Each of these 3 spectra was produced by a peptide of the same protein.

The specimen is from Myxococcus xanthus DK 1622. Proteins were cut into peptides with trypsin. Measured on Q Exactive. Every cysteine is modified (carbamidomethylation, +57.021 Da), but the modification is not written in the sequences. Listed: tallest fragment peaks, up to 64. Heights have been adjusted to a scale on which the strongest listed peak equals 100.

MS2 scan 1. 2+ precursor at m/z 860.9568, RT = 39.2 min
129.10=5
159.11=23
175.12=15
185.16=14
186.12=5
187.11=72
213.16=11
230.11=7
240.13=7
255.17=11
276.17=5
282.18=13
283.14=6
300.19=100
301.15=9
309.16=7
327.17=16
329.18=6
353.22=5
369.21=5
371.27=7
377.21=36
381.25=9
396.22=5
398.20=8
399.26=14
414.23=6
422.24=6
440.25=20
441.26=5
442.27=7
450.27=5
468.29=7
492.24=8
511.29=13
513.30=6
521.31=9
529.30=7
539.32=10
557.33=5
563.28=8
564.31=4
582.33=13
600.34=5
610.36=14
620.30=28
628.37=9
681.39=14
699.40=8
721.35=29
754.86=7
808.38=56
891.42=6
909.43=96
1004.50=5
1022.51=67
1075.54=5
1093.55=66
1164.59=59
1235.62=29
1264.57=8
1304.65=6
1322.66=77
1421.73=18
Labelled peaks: 175.12 is y1 +R, 276.17 is y2 +T, 377.21 is y3 +T, 492.24 is y4 +D, 563.28 is y5 +A, 620.30 is y6 +G, 721.35 is y7 +T, 808.38 is y8 +S, 909.43 is y9 +T, 1022.51 is y10 +L, 1093.55 is y11 +A, 1164.59 is y12 +A, 1235.62 is y13 +A, 1322.66 is y14 +S, 1421.73 is y15 +V, 187.11 is b2 +SV, 300.19 is b3 +L, 399.26 is b4 +V, 557.33 is b6 +SA, 628.37 is b7 +A, 699.40 is b8 +A, 891.42 is y9-H2O, 1004.50 is y10-H2O, 1075.54 is y11-H2O, 1304.65 is y14-H2O, 282.18 is b3-H2O, 381.25 is b4-H2O, 468.29 is b5-H2O, 539.32 is b6-H2O, 610.36 is b7-H2O, 681.39 is b8-H2O, 159.11 is a2, 371.27 is a4, 185.16 is int VL-CO, 213.16 is int VL, 230.11 is int SAA, 301.15 is int SAAA, 329.18 is int VSAA
Best match: SVLVSAAALTSTGADTTR
Est. probability: 99%
Also possible: -

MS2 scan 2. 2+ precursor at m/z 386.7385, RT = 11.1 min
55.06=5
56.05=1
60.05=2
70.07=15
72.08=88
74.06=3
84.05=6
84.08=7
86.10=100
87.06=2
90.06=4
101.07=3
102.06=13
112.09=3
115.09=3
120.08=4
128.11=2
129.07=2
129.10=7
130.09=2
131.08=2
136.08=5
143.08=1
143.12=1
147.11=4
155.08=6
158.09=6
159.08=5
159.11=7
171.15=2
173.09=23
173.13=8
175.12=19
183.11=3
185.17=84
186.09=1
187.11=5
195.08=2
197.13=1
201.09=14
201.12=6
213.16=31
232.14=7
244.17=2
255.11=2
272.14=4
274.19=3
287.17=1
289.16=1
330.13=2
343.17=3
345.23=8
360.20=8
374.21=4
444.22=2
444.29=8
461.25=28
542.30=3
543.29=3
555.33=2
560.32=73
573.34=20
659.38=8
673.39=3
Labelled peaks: 175.12 is y1 +R, 289.16 is y2 +N, 360.20 is y3 +A, 461.25 is y4 +T, 560.32 is y5 +V, 659.38 is y6 +V, 213.16 is b2 +LV, 158.09 is y1-NH3, 272.14 is y2-NH3, 343.17 is y3-NH3, 444.22 is y4-NH3, 542.30 is y5-H2O, 543.29 is y5-NH3, 185.17 is a2, 155.08 is int TA-H2O, 173.09 is int TA, 173.13 is int VT-CO, 183.11 is int VT-H2O, 186.09 is int AN, 201.12 is int VT, 72.08 is immonium V, 74.06 is immonium T, 86.10 is immonium L/I, 87.06 is immonium N, 112.09 is immonium R-NH3
Best match: LVVTANR
Est. probability: 99%
Also possible: -

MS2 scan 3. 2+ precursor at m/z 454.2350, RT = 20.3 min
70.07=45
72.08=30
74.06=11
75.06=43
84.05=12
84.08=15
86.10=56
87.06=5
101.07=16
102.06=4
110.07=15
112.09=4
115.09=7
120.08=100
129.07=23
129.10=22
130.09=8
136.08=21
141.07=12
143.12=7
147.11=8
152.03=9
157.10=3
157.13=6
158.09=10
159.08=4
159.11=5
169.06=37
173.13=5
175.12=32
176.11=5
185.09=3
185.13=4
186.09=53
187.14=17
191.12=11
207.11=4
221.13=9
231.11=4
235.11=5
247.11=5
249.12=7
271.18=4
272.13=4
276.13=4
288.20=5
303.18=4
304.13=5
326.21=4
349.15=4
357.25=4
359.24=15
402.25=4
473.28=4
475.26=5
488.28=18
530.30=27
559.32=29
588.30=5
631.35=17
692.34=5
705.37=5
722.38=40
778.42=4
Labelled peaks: 175.12 is y1 +R, 288.20 is y2 +L, 359.24 is y3 +A, 488.28 is y4 +E, 559.32 is y5 +A, 722.38 is y6 +Y, 186.09 is b2 +GQ, 349.15 is b3 +Y, 271.18 is y2-NH3, 169.06 is b2-NH3, 158.09 is a2, 272.13 is int AEA, 84.05 is immonium E-H2O, 86.10 is immonium L/I, 101.07 is immonium Q, 102.06 is immonium E, 112.09 is immonium R-NH3, 136.08 is immonium Y
Best match: GQYAEALR
Est. probability: 99%
Also possible: -
Likely also present: GAFTGAVQR (2+, m/z 453.74): 129.07 is b2, 276.13 is b3, 303.18 is y2, 402.25 is y3, 473.28 is y4, 530.30 is y5, 631.35 is y6, 778.42 is y7

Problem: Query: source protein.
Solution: TonB-dependent receptor (MXAN_0518, Q1DEY6).

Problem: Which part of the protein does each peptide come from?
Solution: GQYAEALR (57-64), LVVTANR (275-281), SVLVSAAALTSTGADTTR (506-523).

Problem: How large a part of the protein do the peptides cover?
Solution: The peptides include 33 of the 958 residues of the protein (3%).